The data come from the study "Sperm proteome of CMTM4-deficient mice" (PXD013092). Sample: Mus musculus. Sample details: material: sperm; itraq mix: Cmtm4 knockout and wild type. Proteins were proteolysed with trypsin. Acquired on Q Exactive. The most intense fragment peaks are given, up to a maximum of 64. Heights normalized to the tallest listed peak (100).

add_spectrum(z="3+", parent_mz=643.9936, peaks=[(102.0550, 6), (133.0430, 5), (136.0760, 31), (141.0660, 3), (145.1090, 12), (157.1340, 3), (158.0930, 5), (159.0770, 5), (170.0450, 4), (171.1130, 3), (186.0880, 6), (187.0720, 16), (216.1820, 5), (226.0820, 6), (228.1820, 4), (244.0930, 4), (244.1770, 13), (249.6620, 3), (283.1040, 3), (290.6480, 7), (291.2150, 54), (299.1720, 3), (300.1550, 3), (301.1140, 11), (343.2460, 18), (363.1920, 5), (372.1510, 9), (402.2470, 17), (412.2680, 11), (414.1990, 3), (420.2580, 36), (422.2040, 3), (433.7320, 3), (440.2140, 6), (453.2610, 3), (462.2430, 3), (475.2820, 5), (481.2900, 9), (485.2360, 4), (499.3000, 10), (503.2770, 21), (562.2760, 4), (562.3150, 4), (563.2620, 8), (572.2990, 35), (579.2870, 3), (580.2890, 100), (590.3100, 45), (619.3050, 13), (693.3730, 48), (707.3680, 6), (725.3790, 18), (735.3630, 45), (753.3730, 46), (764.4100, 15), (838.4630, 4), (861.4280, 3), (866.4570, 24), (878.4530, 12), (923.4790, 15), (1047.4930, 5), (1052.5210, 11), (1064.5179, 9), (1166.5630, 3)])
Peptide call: [iTRAQ4plex]-VVC[Carbamidomethyl]SYLGENALC[Carbamidomethyl]EK[iTRAQ4plex]
Match confidence: high
Modifications: an iTRAQ 4-plex tag on the N-terminus, carbamidomethylation on C3, carbamidomethylation on C12 and an iTRAQ 4-plex tag on K14
Formula: C77[13C]6H136N20[15N]2O26S2
Mass error: +0.5 ppm
Explained intensity: 89%
Cleavages seen: 13 of 13
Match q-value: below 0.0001
Measured neutral mass: 1928.959 Da
Ions assigned: y1 at 291.22 | y2 at 420.26 | y3 at 580.29 | y3++ at 290.65 | y4 at 693.37 | y5 at 764.41 | y6 at 878.45 | y8 at 1064.52 | b1 at 244.18 | b2 at 343.25 | b3 at 503.28 | b4 at 590.31 | b5 at 753.37 | b6 at 866.46 | b7 at 923.48 | b8 at 1052.52 | b9 at 1166.56 | y2-H2O at 402.25 | y3-H2O at 562.28 | y3-NH3 at 563.26 | y6-NH3 at 861.43 | y8-NH3 at 1047.49 | b4-H2O at 572.30 | b5-H2O at 735.36 | a1 at 216.18 | a3 at 475.28 | a4 at 562.32 | a5 at 725.38 | a6 at 838.46 | int. NA-CO at 158.09 | int. GE-CO at 159.08 | int. LG at 171.11 | int. NA at 186.09 | int. GE at 187.07 | int. EN-H2O at 226.08 | int. EN at 244.09 | int. GEN-H2O at 283.10 | int. NAL at 299.17 | int. LGE at 300.16 | int. GEN at 301.11 | int. GENA at 372.15 | int. LGEN at 414.20 | Imm-E at 102.06 | Imm-C(cam) at 133.04 | Imm-Y at 136.08 | intact tag at 145.11